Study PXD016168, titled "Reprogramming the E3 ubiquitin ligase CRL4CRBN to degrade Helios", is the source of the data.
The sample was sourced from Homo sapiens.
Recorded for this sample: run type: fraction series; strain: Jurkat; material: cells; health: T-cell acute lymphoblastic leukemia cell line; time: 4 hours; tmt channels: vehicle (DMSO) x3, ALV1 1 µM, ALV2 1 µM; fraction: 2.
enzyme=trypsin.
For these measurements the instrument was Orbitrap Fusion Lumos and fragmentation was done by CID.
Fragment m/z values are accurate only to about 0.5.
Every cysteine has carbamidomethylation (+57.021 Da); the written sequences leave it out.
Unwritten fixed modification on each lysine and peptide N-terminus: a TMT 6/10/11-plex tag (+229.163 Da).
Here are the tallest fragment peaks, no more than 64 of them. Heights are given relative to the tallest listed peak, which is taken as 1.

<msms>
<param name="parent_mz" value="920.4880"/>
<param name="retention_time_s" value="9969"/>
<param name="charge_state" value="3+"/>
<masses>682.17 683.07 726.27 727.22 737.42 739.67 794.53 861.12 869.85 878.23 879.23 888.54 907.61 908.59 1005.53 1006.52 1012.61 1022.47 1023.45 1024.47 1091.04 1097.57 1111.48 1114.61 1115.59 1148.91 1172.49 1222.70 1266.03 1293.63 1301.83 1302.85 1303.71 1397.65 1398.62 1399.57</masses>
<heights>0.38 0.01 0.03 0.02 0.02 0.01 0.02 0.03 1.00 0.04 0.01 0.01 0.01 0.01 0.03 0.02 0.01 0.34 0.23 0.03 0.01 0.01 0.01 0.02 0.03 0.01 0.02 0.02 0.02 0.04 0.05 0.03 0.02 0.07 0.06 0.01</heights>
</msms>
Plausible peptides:
#1 SFSWGIDPYDKPNTIYIER [0.99]
Chemical formula: C123[13C]8H193N27[15N]2O36
Calculated monoisotopic mass: 2758.4372 Da
Precursor mass error: +1.8 ppm
Matched intensity: 80%
Organism: Homo sapiens
Residues whose order the peaks leave open: S1-D7, P8-D10, P12-R19
Fragment annotation:
y8	1005.53
y9(2+)	682.17
y12(2+)	869.85
b7	1022.47
b10	1397.65
b11(2+)	878.23
y8 isotope	1006.52
b7 isotope	1023.45
b10 isotope	1398.62